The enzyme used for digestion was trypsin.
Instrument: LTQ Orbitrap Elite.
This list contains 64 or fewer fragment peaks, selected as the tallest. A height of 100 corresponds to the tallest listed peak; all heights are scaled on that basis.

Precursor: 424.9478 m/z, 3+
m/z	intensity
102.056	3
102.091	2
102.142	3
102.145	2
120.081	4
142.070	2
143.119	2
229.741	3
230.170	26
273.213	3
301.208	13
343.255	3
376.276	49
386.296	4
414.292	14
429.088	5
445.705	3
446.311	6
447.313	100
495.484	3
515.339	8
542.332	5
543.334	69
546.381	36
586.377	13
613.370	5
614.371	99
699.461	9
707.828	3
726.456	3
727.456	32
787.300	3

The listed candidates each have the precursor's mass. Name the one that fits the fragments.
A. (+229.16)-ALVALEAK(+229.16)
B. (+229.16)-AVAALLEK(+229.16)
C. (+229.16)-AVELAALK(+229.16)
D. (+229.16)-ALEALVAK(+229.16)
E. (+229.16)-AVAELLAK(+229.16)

D, sequence (+229.16)-ALEALVAK(+229.16). Matched b and y ions stand at 4 for A, 2 for B, 2 for C, 8 for D and 3 for E.

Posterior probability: 99%
Ions assigned:
immonium E 102.056
whole tag 230.170
a1+ 273.213
b1+ 301.208
y1+ 376.276
a2+ 386.296
b2+ 414.292
y2+ 447.313
a3+ 515.339
b3+ 543.334
y3+ 546.381
a4+ 586.377
b4+ 614.371
a5+ 699.461
b5+ 727.456